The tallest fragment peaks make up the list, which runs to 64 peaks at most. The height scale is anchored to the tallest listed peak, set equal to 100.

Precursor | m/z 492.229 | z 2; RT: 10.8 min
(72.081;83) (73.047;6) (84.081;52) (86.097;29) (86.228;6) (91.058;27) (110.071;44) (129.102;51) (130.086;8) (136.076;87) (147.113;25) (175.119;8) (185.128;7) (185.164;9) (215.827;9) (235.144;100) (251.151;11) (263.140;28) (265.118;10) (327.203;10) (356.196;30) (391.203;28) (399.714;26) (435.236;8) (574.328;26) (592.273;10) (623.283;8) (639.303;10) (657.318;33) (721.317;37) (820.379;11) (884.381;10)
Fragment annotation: 72.081 Imm-V, 84.081 Imm-K-NH3, 129.102 y1-H2O, 130.086 y1-NH3, 136.076 Imm-Y, 147.113 y1, 235.144 a2, 263.140 b2, 327.203 y3-CH4SO, 391.203 y3, 592.273 y5, 657.318 y6-CH4SO, 721.317 y6, 820.379 y7-CH4SO, 884.381 y7
Ranking: {"VYENSPM(+15.99)K": 0.99}
PTMs: oxidation on M7
Formula: C42H66N10O15S
Calculated monoisotopic mass: 982.4430 Da
Bonds covered: 5 of 7
Precursor neutral mass: 982.443 Da

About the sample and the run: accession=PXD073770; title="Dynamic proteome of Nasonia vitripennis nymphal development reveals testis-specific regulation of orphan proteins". Sample origin: Nasonia vitripennis. The protease here was trypsin. Which instrument? Q Exactive HF.